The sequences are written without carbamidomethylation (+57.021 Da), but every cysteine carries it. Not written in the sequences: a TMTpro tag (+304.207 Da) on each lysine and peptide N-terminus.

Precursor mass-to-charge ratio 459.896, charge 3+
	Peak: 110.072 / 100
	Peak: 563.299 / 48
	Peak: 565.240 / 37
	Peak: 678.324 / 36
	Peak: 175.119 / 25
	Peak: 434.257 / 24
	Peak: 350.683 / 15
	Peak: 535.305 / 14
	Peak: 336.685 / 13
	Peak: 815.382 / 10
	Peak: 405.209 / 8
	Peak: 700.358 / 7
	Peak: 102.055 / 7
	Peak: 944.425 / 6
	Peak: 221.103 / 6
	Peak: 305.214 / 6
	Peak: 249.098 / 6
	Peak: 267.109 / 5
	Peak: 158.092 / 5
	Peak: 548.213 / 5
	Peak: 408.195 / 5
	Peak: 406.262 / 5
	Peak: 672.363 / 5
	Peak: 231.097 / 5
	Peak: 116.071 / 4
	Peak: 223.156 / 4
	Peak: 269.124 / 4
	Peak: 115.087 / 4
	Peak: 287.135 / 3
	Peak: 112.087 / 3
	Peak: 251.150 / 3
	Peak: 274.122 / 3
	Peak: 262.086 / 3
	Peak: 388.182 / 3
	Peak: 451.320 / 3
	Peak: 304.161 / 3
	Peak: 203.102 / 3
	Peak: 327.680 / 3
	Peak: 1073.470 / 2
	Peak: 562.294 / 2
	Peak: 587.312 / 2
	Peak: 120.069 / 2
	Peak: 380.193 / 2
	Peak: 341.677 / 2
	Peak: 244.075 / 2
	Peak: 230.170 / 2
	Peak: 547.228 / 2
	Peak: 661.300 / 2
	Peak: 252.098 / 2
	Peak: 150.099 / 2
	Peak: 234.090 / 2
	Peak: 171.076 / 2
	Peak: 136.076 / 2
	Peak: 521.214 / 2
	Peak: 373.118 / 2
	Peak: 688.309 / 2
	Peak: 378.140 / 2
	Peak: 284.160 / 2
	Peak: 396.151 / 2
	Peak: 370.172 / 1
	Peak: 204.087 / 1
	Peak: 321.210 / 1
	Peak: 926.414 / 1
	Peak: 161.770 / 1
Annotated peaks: imm. E (102.055) | imm. H (110.072) | imm. R-NH3 (112.087) | y_1-NH3 (158.092) | y_1 (175.119) | internal-TQ(+0.98)-CO (203.102) | internal-HL-CO (223.156) | internal-TQ(+0.98) (231.097) | internal-CT-CO (234.090) | internal-CT-H2O (244.075) | internal-EH-H2O (249.098) | internal-HL (251.150) | internal-CT (262.086) | internal-EH (267.109) | internal-LC (274.122) | y_2-NH3 (287.135) | y_2 (304.161) | tag ion (305.214) | b_3-H2O²⁺ (341.677) | b_3²⁺ (350.683) | internal-EHL (380.193) | y_3-NH3 (388.182) | y_3 (405.209) | a_1 (406.262) | y_6²⁺ (408.195) | b_1 (434.257) | a_2 (535.305) | y_4-H2O (547.228) | y_4-NH3 (548.213) | b_2 (563.299) | y_4 (565.240) | y_5-NH3 (661.300) | a_3 (672.363) | y_5 (678.324) | b_3 (700.358) | y_6 (815.382) | y_7-H2O (926.414) | y_7 (944.425)
Ranked matches: {"EEHLCTQ(+0.98)R": "firm, 99%"}
Formula: C50[13C]7H93N15[15N]2O20S; Calculated monoisotopic mass: 1376.6679 Da; Cleavages seen: 7 of 7; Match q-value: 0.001; Protein: Isoform 2 of Tropomyosin alpha-3 chain (TPM3, P06753-2); Protein positions: 229-236; Organism: Homo sapiens; Neutral mass: 1376.666 Da; Order taken from the database: none

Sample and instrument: The sample was prepared from Homo sapiens. Recorded for this sample: strain: PC3; fraction: 17. Proteolytic enzyme: trypsin. Mass spectrometer Q Exactive, fragmentation HCD.